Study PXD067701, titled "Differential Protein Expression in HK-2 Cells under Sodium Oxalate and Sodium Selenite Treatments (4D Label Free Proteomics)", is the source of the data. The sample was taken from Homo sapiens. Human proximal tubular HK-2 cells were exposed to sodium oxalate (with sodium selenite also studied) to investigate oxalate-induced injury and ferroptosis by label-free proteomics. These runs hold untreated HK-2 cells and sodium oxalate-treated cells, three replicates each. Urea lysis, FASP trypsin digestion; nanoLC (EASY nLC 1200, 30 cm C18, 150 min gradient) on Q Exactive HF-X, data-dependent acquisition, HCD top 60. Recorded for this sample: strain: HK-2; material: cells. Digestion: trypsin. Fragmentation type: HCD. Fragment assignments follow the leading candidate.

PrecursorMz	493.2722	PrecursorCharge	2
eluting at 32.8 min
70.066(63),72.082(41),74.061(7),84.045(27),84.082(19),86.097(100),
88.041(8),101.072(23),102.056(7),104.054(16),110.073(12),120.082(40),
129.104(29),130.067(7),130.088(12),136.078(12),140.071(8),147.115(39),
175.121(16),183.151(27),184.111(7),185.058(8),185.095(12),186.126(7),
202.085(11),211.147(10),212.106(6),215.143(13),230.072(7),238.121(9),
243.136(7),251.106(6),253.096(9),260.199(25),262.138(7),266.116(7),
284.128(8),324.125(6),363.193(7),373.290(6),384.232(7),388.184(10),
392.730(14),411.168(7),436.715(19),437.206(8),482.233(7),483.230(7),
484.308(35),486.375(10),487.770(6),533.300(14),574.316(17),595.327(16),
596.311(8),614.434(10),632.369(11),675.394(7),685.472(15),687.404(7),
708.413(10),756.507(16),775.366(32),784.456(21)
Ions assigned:
- y(1) +R, 175.121
- y(4) +NWV, 574.316
- y(5) +I, 687.404
- y(6) +P, 784.456
- y(6)^2+, 392.730
- b(2) +SN, 202.085
- b(2)-NH3, 185.058
- imm(P), 70.066
- imm(V), 72.082
- imm(L/I), 86.097
Plausible peptides: {"SNPINWVR": "low"}
Precursor neutral mass: 984.530 Da